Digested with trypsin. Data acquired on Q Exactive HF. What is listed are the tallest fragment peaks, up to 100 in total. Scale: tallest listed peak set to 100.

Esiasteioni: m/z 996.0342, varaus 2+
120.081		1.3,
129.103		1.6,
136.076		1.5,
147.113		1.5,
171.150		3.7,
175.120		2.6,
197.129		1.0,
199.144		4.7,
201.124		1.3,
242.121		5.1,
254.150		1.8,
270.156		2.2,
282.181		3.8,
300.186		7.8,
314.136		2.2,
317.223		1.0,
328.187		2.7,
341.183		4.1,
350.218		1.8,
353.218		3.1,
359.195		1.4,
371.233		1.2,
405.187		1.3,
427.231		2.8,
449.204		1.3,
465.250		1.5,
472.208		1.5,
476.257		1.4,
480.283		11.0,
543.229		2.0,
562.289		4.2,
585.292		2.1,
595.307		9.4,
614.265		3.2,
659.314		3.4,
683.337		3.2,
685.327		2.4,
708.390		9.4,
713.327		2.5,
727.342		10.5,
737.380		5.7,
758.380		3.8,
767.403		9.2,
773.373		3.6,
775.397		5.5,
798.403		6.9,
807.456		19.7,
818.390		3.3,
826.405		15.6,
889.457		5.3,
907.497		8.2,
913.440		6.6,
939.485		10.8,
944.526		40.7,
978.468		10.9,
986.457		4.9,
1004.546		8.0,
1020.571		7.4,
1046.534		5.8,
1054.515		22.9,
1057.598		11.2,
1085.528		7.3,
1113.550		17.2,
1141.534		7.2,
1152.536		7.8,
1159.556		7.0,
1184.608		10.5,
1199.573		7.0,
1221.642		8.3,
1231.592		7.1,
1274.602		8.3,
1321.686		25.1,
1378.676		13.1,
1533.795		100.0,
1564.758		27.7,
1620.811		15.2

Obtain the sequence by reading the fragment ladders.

Precursor m/z = 996.0342, charge = 2+, neutral mass = 1990.054 Da.

y series read C-terminus first; origin at water plus a proton (19.018):
y1 147.113: +128.095 = K
y3 317.223: +170.110 = a mass that would fit A + V, or G + L/I
y4 480.283: +163.060 = Y
y5 595.307: +115.024 = D
y6 708.390: +113.083 = L/I
y7 807.456: +99.066 = V
y8 944.526: +137.070 = H
y9 1057.598: +113.072 = L/I
y? 1533.795: +476.197 = a gap of unknown composition
y? 1620.811: +87.016 = S
Remaining mass between the last y ion and MH+: 370.25 = a gap of unknown composition

b ladder (N-terminus first), start = proton (1.007):
b2 199.144: +198.137 = maybe V + V
b3 300.186: +101.042 = T
b4 371.233: +71.047 = A
b? 1184.608: +813.375 = a gap of unknown composition

What the steps support is <198.137>TAS<476.197>LHVLDY<170.110>K; they leave the rest open. Read L as L or I.

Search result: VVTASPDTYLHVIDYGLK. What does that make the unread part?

VV accounts for the 198.137 gap (calc. 198.137).
PDTY accounts for the 476.197 gap (calc. 476.191).
GL accounts for the 170.110 gap (calc. 170.106).
Its calculated mass is 1990.041 Da, and the precursor gives 1990.054.

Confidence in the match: 0.99
Peak assignments:
- y1-18, 129.10
- Imm-Y, 136.08
- y1, 147.11
- a2, 171.15
- b2, 199.14
- VT internal, 201.12
- b3-18, 282.18
- b3, 300.19
- PDT internal, 314.14
- y3, 317.22
- VID internal, 328.19
- LHV internal, 350.22
- b4-18, 353.22
- VTAS internal, 359.20
- b4, 371.23
- IDYG internal, 449.20
- HVID internal, 465.25
- y4, 480.28
- y5, 595.31
- y6, 708.39
- PDTYLH internal, 727.34
- y13^2, 767.40
- y7, 807.46
- y8, 944.53
- y9, 1057.60
- b11, 1184.61
- y13, 1533.80
- y14, 1620.81